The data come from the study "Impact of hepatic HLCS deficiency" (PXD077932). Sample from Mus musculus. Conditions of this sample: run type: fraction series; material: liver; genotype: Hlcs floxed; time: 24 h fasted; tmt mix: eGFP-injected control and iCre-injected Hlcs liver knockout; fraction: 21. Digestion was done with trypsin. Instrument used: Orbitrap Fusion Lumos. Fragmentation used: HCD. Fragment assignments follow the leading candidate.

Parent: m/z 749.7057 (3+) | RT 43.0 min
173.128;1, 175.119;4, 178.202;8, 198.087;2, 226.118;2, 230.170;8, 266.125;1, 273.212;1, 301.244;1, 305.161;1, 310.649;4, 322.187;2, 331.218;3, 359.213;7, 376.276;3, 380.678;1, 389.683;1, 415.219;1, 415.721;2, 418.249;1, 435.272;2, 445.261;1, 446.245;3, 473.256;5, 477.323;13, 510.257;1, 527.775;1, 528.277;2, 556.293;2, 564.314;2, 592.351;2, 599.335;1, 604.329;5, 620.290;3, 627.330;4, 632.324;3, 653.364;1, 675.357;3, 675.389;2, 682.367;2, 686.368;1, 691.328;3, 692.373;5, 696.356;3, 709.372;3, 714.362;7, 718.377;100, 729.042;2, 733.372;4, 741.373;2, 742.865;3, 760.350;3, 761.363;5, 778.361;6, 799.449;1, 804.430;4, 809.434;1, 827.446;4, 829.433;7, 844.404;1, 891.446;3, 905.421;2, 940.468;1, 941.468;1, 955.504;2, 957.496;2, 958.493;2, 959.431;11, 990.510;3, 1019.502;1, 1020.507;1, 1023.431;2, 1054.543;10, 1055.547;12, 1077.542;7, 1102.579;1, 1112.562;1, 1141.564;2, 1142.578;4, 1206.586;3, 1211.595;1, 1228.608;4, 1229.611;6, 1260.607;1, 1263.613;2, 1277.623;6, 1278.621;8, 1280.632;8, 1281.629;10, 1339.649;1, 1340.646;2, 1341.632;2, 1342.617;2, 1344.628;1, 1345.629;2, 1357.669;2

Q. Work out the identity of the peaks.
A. 1055.547 y8 M+1 | 1054.543 y8 | 230.170 cleaved tag | 829.433 y6 | 714.362 b5-CH4SO | 359.213 b1 | 778.361 b5 | 473.256 b2 | 692.373 y5 | 627.330 b4-CH4SO | 175.119 y1 | 1228.608 y10 | 827.446 b6-CH4SO | 620.290 b3 | 331.218 a1 | 891.446 b6 | 691.328 b4 | 760.350 b5-H2O | 564.314 y4 | 435.272 y3 | 1340.646 y11-NH3 M+1 | 322.187 y2 | 957.496 y7 | 955.504 b7-CH4SO | 528.277 y8++ M+1 | 556.293 b3-CH4SO | 527.775 y8++ | 941.468 y7-NH3 M+1 | 445.261 a2 | 1339.649 y11-NH3 | 940.468 y7-NH3 | 415.219 y6++ | 1019.502 b7 | 418.249 y3-NH3 | 305.161 y2-NH3

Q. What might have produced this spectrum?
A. (+229.16)-ENM(+15.99)ASLQSSPQHQELFR, very strong
Probably co-isolated: (+229.16)-ESWEM(+15.99)DTK(+229.16) (2+), giving 376.276 y1 | 446.245 b2 | 477.323 y2 | 592.351 y3 | 632.324 b3 | 761.363 b4 | 1023.431 b6